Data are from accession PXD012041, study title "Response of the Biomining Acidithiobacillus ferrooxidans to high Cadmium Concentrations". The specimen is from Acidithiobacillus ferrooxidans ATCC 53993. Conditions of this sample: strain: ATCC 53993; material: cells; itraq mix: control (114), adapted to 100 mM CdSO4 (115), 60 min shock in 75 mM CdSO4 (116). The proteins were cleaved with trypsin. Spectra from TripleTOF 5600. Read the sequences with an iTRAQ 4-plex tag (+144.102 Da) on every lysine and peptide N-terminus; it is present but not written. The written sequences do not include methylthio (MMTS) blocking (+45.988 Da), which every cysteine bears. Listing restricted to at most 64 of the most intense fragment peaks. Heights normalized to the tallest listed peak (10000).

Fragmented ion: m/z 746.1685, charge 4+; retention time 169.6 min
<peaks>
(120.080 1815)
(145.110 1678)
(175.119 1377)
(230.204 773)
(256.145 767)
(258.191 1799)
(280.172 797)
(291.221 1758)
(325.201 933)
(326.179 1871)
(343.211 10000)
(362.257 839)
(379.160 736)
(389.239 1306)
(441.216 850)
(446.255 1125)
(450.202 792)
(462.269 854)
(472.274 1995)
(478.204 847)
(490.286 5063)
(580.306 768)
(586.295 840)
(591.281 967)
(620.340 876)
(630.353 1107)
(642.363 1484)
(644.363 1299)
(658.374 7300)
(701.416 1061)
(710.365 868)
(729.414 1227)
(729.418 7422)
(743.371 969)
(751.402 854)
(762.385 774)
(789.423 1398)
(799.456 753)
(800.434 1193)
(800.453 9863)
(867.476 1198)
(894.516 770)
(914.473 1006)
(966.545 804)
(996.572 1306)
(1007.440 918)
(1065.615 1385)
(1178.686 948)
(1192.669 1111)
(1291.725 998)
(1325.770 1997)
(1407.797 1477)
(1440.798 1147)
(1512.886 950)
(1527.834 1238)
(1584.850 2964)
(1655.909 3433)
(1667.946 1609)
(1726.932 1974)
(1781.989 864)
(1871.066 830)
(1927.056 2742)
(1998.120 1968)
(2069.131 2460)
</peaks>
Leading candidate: IMTPAAALAAGSDFLVVGRPVTAAVDPAR [90%]
Molecular formula: C130[13C]3H221N36[15N]O38S
Theoretical neutral mass: 2980.6290 Da
Error: +5.3 ppm
Share of listed intensity explained: 59%
Cleavages seen: 15 of 28
Protein: Orotidine 5'-phosphate decarboxylase (pyrF, B7J787)
Taxon: Acidithiobacillus ferrooxidans
Interpreted peaks: 175.119: y1 | 343.211: y3 | 800.434: y8 | 996.572: y10 | 1407.797: y14 | 1667.946: y16 | 1927.056: y19 | 1998.120: y20 | 2069.131: y21 | 258.191: b1 | 389.239: b2 | 490.286: b3 | 658.374: b5 | 729.414: b6 | 800.453: b7 | 325.201: y3-H2O | 326.179: y3-NH3 | 441.216: y4-NH3 | 1192.669: y12-NH3 | 1291.725: y13-NH3 | 472.274: b3-H2O | 966.545: b9-H2O | 1655.909: b16-H2O | 230.204: a1 | 701.416: a6 | 120.080: imm F | 145.110: cleaved tag